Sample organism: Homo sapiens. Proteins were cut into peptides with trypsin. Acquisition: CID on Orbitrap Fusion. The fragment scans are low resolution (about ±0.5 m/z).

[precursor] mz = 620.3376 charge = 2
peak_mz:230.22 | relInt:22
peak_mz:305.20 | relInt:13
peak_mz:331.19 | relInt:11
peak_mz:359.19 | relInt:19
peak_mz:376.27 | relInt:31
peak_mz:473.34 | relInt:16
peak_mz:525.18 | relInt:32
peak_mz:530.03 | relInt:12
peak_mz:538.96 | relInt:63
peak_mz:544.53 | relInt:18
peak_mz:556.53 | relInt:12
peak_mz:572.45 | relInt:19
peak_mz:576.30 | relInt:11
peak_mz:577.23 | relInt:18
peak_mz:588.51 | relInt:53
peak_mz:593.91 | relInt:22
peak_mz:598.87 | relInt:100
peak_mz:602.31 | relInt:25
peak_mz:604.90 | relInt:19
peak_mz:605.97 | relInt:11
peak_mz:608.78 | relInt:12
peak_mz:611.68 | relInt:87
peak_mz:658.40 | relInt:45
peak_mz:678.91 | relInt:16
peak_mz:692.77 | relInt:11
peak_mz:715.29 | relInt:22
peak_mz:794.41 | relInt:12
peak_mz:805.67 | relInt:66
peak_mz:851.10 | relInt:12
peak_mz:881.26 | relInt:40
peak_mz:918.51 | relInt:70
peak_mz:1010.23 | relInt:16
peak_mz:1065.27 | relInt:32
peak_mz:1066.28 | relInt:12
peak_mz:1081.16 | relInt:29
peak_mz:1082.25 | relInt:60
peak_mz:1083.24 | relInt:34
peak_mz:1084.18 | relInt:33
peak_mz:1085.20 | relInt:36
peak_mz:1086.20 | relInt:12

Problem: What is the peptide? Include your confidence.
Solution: (+229.16)-EGQNFIFR
Reliability: very high, 99%
Runners-up: n/a

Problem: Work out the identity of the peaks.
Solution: 305.20 = y2-NH3, 331.19 = a1, 359.19 = b1, 544.53 = b3, 611.68 = p-H2O²⁺, 658.40 = b4, 805.67 = b5, 881.26 = y7, 918.51 = b6

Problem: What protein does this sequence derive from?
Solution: E3 ubiquitin-protein ligase HECTD1 (HECTD1, Q9ULT8), residues 1059 to 1066.